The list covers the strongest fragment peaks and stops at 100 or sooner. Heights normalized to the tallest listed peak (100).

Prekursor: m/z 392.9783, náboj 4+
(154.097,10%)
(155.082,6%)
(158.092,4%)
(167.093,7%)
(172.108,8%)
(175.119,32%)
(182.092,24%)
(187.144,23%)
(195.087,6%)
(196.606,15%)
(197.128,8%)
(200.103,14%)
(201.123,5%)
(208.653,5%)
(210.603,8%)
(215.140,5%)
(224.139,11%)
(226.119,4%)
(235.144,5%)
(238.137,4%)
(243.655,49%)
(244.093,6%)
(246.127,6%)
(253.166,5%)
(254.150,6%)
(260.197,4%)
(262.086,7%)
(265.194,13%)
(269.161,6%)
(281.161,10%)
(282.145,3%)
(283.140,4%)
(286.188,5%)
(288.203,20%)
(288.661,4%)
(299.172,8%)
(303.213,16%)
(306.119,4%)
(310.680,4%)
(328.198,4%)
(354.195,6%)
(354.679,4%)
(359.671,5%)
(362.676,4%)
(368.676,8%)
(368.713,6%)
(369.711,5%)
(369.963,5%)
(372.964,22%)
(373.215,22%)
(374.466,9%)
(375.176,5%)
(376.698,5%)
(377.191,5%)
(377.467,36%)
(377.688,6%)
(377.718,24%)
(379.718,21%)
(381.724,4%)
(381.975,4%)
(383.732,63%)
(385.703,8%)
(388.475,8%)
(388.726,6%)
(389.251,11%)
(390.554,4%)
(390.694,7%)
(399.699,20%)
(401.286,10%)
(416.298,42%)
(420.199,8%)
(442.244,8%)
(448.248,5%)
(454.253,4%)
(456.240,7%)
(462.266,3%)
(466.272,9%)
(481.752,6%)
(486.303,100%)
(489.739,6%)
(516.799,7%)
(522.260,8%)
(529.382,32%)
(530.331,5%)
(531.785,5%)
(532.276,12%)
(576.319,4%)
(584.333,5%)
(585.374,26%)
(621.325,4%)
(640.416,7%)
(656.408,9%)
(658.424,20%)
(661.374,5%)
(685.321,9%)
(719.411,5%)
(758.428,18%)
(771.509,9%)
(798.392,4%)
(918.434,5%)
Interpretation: K(+57.02)TLHTC(+57.02)LELLRK
Confidence: 40%
Next best: KTLH(+57.02)TC(+57.02)LELLRK (30%)
The peaks do not settle the modification site.
Explained peaks for the first candidate: 208.653 is y3++, 265.194 is y4++, 269.161 is b4++, 286.188 is y2-NH3, 303.213 is y2, 310.680 is b5-H2O++, 388.475 is precursor-H2O++++, 388.726 is precursor-NH3++++, 390.554 is y9+++, 390.694 is b6-H2O++, 399.699 is b6++, 416.298 is y3, 456.240 is b7++, 466.272 is y7++, 516.799 is y8++, 529.382 is y4, 576.319 is y9-H2O++, 640.416 is y5-H2O, 658.424 is y5, 771.509 is y6, 798.392 is b6

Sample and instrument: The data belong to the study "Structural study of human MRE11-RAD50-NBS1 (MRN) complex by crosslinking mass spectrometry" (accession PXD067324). Source organism: Homo sapiens. Recorded for this sample: material: purified recombinant MRN complex with ATM and DNA; strain: Expi293F (expression host); treatment: BS3 crosslinking with 80 bp dsDNA, ATP and ATM; extract: in-gel trypsin digest. Digestion protease: trypsin. Source instrument: Orbitrap Exploris 480. Charge deconvolution was applied to those fragments whose charge was readable.